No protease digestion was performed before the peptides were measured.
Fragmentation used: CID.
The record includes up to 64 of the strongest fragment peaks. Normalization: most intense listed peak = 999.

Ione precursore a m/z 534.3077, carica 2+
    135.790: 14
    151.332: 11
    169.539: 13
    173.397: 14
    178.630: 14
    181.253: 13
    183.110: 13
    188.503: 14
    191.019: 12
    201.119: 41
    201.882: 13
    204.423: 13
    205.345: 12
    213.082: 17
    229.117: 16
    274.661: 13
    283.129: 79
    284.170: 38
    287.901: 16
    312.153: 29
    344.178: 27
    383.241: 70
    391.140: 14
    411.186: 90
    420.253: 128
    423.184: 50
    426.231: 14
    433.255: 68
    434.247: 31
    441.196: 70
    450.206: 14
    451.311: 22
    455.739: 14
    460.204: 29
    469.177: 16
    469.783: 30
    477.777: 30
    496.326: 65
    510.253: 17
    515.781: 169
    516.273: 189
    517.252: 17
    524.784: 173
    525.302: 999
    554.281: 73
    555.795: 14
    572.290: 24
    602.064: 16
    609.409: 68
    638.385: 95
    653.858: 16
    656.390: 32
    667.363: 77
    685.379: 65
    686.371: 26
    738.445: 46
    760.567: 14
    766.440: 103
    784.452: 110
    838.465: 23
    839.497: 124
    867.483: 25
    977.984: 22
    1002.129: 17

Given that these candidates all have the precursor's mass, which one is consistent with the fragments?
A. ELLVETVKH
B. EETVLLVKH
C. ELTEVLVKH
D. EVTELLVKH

EVTELLVKH, candidate D. Matched b and y ion counts: 5 for A, 8 for B, 8 for C and 12 for D.

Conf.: 99%
Explained peaks:
- b2, 229.117
- y2, 284.170
- b3-H2O, 312.153
- TEL internal, 344.178
- y3, 383.241
- y7(2+), 420.253
- b4-H2O, 441.196
- y8(2+), 469.783
- y4, 496.326
- prec-H2O(2+), 525.302
- b5-H2O, 554.281
- b5, 572.290
- y5, 609.409
- b6-H2O, 667.363
- b6, 685.379
- y6, 738.445
- b7-H2O, 766.440
- b7, 784.452
- y7, 839.497